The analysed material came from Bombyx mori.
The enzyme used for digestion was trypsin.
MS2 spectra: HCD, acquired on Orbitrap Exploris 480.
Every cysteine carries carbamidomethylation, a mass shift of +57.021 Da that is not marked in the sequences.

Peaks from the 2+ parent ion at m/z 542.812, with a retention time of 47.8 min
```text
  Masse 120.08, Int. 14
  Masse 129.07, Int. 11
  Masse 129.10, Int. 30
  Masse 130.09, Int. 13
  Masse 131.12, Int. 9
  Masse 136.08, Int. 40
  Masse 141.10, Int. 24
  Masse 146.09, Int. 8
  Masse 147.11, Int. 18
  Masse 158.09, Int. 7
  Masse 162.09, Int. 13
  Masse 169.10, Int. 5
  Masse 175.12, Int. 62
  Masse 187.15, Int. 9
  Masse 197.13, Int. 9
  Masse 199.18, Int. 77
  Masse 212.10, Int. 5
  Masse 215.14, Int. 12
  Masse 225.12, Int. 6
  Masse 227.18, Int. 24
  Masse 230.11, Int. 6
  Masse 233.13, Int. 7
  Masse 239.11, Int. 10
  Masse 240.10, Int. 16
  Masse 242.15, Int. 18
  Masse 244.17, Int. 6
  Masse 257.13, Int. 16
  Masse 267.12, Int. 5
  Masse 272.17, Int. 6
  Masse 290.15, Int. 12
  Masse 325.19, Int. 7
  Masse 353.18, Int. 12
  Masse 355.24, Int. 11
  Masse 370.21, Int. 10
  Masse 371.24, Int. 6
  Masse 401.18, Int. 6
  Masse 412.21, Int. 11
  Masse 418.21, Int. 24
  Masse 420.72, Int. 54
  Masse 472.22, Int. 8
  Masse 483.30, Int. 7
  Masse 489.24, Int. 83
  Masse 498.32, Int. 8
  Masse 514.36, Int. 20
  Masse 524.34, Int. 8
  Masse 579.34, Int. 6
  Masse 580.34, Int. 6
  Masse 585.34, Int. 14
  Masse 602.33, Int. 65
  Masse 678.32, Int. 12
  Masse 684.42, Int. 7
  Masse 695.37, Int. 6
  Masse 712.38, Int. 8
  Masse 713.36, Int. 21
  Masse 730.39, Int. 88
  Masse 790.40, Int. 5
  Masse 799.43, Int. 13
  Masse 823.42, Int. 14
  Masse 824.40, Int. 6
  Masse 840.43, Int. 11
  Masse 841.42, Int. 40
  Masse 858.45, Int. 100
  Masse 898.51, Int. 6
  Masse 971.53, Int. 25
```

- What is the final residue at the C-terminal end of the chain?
  The residue is arginine (R).

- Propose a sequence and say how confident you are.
  ILQQIAQDR (almost certain)

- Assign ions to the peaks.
  y1-NH3: 158.09
y1: 175.12
a2: 199.18
b2: 227.18
internal LQ: 242.15
internal QQ: 257.13
y2: 290.15
b3: 355.24
internal LQQ: 370.21
y3-NH3: 401.18
y3: 418.21
y7-H2O^2: 420.72
y4-NH3: 472.22
b4: 483.30
y4: 489.24
y5: 602.33
y6-H2O: 712.38
y6-NH3: 713.36
y6: 730.39
y7-H2O: 840.43
y7-NH3: 841.42
y7: 858.45
y8: 971.53

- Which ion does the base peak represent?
  Identity of m/z 858.45: y7 - the last 7 residues (QQIAQDR), charge 1+.

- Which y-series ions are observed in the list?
  y1, y2, y3, y4, y5, y6, y7 and y8.

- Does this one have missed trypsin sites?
  None.

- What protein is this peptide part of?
  UBX domain-containing protein 4 (A0A8R2M2T8), residues 277 to 285 (not unique: other genes encoding it, 1).